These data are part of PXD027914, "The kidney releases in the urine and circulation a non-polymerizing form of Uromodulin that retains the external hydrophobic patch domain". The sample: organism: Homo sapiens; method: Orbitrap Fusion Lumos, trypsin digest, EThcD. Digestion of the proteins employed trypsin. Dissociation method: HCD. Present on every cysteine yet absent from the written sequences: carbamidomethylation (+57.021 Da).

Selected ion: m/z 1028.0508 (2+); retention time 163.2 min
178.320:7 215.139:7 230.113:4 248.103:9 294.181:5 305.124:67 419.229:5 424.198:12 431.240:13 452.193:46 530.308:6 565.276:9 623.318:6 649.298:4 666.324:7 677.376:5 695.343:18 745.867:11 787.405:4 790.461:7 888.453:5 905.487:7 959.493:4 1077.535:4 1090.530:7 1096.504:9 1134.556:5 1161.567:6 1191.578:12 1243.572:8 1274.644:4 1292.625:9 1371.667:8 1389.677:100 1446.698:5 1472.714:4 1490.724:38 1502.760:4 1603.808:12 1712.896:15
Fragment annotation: 787.405 y8; 888.453 y9 +T; 959.493 y10 +A; 1090.530 y11 +M; 1161.567 y12 +A; 1274.644 y13 +L; 1389.677 y14 +D; 695.343 y14(2+); 1502.760 y15 +L; 1712.896 y17 +PI; 230.113 b3 +GAT; 1371.667 y14-H2O
Peptide: GATIPILDLAMATGAAGLQDR, probability 99%
Modifications: none
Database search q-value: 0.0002
Stretches of unproven order: G1-T3, P5-I6, G14-R21